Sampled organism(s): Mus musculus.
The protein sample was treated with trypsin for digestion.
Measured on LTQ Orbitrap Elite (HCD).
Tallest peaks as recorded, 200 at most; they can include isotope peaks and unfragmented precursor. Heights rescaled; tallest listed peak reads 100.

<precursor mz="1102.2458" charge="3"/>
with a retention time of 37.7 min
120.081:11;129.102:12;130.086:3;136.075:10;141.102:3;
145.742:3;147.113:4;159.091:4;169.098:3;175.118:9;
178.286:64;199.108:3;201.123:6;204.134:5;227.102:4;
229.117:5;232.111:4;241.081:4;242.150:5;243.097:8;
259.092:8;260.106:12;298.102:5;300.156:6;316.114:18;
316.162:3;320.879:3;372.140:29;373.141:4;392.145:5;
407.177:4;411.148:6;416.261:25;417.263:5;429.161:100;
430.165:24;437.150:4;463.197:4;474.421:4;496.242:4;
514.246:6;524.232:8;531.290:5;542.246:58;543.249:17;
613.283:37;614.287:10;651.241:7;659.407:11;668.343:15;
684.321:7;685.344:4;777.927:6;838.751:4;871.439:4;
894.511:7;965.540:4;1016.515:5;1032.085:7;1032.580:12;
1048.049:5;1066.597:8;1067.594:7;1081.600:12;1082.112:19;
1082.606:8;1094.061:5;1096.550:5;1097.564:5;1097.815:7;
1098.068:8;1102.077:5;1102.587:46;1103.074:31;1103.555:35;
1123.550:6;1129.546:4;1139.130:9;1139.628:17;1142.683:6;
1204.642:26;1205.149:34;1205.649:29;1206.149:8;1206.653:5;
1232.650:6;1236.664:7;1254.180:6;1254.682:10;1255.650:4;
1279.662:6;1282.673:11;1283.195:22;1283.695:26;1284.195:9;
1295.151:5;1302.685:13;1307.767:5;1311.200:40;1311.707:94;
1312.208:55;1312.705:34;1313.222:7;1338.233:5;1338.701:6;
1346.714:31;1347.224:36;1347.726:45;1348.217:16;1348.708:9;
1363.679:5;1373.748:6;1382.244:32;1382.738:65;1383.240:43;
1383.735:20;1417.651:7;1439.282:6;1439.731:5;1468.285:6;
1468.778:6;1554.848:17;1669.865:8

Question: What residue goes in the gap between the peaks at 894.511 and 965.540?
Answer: The spacing comes out at 71.029. That corresponds to alanine (A), residue mass 71.037.

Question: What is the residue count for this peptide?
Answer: Length: 32 residues.

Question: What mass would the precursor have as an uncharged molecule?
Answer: The neutral mass is 3303.716 Da, from (m/z − 1.00728) × 3.

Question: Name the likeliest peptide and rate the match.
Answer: [+42.0106]-AEEGIAAGGVMDVNTALQEVLKTALIHDGLAR
Conf.: 99%
Also possible: nothing close

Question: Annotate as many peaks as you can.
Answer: y1 175.118; int. EV-CO 201.123; int. EV 229.117; int. EE-H2O 241.081; int. LQ 242.150; b2 243.097; int. EE 259.092; int. EEG-H2O 298.102; int. EGI 300.156; int. EEG 316.114; b3 372.140; b3 M+1 373.141; b4-H2O 411.148; y4 416.261; y4 M+1 417.263; b4 429.161; b4 M+1 430.165; a5 514.246; b5-H2O 524.232; y5 531.290; b5 542.246; b5 M+1 543.249; b6 613.283; b6 M+1 614.287; y6 668.343; b7 684.321; y8 894.511; y9 965.540; y19^2 1032.085; y19^2 M+1 1032.580; y10 1066.597; y10 M+1 1067.594; y20^2 1081.600; prec-NH3^3 1096.550; y21^2 1139.130; y21^2 M+1 1139.628; y22^2 1204.642; y22^2 M+1 1205.149; y22^2 M+2 1205.649; y22^2 M+3 1206.149; y23^2 1254.180; y23^2 M+1 1254.682; y24^2 1282.673; y25-NH3^2 1302.685; y12 1307.767; y25^2 1311.200; y25^2 M+1 1311.707; y25^2 M+2 1312.208; y25^2 M+3 1312.705; y26-NH3^2 1338.233; y26^2 1346.714; y26^2 M+1 1347.224; y26^2 M+2 1347.726; y26^2 M+3 1348.217; y27-NH3^2 1373.748; y27^2 1382.244; y27^2 M+1 1382.738; y27^2 M+2 1383.240; y27^2 M+3 1383.735

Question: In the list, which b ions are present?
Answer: b2, b3, b4, b5, b6 and b7.

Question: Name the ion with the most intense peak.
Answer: Assignment for m/z 429.161: b4, i.e. the first 4 residues (AEEG), charge 1+.